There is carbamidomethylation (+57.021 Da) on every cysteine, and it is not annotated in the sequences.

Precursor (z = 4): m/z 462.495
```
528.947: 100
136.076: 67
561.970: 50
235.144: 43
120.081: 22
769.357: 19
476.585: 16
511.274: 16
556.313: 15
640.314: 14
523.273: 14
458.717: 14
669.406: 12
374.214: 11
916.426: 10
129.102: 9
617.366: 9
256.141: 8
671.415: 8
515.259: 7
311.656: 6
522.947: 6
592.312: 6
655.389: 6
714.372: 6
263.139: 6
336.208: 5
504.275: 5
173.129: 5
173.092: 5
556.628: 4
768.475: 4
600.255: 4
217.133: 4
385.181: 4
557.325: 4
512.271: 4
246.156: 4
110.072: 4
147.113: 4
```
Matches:
  YVGRLTQLFEEHQAR: confident, 99%
Mods: none | Formula: C82H127N25O24 | Monoisotopic mass: 1845.9486 Da | Matched intensity: 72% | Bonds covered: 9 of 14 | Residues the ladder does not order: G3-Q7, A14-R15
Annotated peaks: y2 (246.156), y3 (374.214), y4 (511.274), y4²⁺ (256.141), y5 (640.314), y6 (769.357), y6²⁺ (385.181), y7 (916.426), y7²⁺ (458.717), y8²⁺ (515.259), y13³⁺ (528.947), y14³⁺ (561.970), b2 (263.139), y5-H2O²⁺ (311.656), a2 (235.144), immonium H (110.072), immonium F (120.081), immonium Y (136.076)

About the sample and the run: Experimental condition: run type: standard. Fragmentation mode: HCD. Sample: chemically synthesised peptides.